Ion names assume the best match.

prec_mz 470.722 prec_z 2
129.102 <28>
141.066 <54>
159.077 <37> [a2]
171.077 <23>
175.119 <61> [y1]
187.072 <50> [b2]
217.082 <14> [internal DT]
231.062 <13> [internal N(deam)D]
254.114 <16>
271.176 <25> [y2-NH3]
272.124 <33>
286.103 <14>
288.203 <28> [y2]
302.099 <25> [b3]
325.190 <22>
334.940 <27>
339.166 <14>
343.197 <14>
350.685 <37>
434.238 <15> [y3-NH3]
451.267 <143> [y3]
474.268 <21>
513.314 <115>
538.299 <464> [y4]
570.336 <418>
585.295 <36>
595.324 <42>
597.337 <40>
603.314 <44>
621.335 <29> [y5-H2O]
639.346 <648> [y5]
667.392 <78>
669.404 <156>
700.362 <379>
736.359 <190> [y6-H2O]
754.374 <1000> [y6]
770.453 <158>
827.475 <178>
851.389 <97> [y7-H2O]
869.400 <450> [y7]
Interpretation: AN(deam)DTSYIR (prob. 99%)
Mods: deamidation on N2; Molecular formula: C39H61N11O16; Calculated mass: 939.4298 Da; Matched intensity: 63%; Backbone bonds with an ion: 7 of 7; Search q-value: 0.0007; Protein match: Mimecan (OGN, P20774); Precursor neutral mass: 939.429 Da; Residues the ladder does not order: none

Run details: The origin of the sample is Homo sapiens. The sample: clinical group: ovarian cancer metastasis; extract: ECM enrichment, urea solubilization, trypsin digest. The enzyme used for digestion was trypsin. Spectra were acquired on Q Exactive.